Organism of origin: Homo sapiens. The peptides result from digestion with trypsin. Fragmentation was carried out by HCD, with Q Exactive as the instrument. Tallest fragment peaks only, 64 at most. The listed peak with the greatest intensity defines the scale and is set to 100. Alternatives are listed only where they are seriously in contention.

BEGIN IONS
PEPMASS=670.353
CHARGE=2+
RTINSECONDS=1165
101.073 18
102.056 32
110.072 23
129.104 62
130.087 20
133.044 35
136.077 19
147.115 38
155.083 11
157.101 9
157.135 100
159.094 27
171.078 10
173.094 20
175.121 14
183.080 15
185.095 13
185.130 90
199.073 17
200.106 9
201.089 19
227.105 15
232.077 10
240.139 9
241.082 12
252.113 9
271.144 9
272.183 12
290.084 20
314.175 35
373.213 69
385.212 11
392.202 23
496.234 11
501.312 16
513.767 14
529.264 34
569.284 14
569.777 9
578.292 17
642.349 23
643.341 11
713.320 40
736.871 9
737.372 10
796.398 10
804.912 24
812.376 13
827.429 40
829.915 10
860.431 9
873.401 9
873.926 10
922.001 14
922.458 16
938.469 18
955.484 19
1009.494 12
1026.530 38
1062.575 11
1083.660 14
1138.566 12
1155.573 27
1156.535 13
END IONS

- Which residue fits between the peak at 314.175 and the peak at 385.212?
  For a gap of 71.037, the match is alanine (A), with residue mass 71.037.

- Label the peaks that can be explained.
  147.12 (y1) | 392.20 (y3) | 529.26 (y4) | 642.35 (y5) | 827.43 (y7) | 955.48 (y8) | 1026.53 (y9) | 513.77 (y9^2) | 1155.57 (y10) | 578.29 (y10^2) | 185.13 (b2) | 314.18 (b3) | 385.21 (b4) | 129.10 (y1-H2O) | 130.09 (y1-NH3) | 938.47 (y8-NH3) | 1009.49 (y9-NH3) | 569.28 (y10-H2O^2) | 569.78 (y10-NH3^2) | 157.14 (a2) | 173.09 (internal EA-CO) | 183.08 (internal EA-H2O) | 200.11 (internal AQ) | 201.09 (internal EA) | 252.11 (internal HN) | 101.07 (Q immonium) | 102.06 (E immonium) | 110.07 (H immonium)

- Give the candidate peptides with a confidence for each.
  ALEAQNALHNMK (prob. 99%)